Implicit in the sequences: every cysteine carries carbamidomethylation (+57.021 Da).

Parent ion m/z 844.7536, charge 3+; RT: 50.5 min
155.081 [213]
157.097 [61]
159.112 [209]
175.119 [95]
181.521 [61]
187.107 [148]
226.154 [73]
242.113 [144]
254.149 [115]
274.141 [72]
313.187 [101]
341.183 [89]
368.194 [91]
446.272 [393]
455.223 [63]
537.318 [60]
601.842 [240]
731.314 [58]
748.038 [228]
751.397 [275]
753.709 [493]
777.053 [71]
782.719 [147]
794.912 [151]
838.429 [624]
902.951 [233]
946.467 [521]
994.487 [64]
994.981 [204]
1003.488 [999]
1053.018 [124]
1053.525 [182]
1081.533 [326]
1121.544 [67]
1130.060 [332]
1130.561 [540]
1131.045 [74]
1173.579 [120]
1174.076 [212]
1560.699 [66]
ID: SVSPGVNSESSPSDELTK(+42.05)QDGLTR (85%)
Molecular formula: C104H174N30O43; Calculated mass: 2531.2351 Da; Mass error: +1.5 ppm; Bond coverage: 14 of 23; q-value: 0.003; Organism: Toxoplasma gondii; Precursor neutral mass: 2531.239 Da
Identified fragments: int. PG (155.081), int. GV (157.097), a_2 (159.112), y_1 (175.119), b_2 (187.107), int. SPG (242.113), int. PGV (254.149), b_3 (274.141), int. VSPG (341.183), int. PGVN (368.194), y_4 (446.272), int. PGVNS (455.223), y_9 2+ (537.318), y_10 2+ (601.842), y_13 2+ (751.397), y_21 3+ (753.709), y_22 3+ (782.719), y_14 2+ (794.912), y_15 2+ (838.429), y_16 2+ (902.951), y_17 2+ (946.467), y_18-H2O 2+ (994.487), y_18-NH3 2+ (994.981), y_18 2+ (1003.488), y_19 2+ (1053.018), y_19 2+ 13C (1053.525), y_20 2+ (1081.533), y_21-NH3 2+ (1121.544), y_21 2+ (1130.060), y_21 2+ 13C (1130.561), y_22 2+ (1173.579), y_22 2+ 13C (1174.076)

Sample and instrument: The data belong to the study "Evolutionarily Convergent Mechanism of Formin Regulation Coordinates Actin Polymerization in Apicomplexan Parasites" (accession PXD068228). Origin (species): Toxoplasma gondii ME49. Sample conditions: strain: ME49; extract: in-gel tryptic digest. The protein sample was treated with trypsin for digestion. What were the spectra measured on? Orbitrap Eclipse.